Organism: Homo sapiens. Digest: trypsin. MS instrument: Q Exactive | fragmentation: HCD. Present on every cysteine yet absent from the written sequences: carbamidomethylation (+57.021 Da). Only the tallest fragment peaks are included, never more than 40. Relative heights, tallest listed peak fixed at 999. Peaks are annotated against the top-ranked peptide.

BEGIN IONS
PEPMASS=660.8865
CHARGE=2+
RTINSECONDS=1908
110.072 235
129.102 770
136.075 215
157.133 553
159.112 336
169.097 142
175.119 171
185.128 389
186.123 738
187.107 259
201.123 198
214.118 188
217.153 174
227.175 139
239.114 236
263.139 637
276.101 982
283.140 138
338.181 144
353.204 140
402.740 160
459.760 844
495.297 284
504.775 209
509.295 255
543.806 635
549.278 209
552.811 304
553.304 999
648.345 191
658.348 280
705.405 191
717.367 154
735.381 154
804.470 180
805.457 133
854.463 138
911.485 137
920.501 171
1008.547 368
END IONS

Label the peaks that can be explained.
{"459.760": "b9^2", "543.806": "b11-H2O^2", "157.133": "a2", "185.128": "b2", "552.811": "b11^2", "509.295": "b10^2", "110.072": "imm(H)", "549.278": "internal PTHVN", "648.345": "internal PTHVNV", "705.405": "b7", "804.470": "b8", "217.153": "y2", "402.740": "b8^2", "338.181": "internal THV", "353.204": "b7^2", "854.463": "y8"}

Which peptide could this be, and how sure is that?
LAGKPTHVNVSVV (prob. 95%)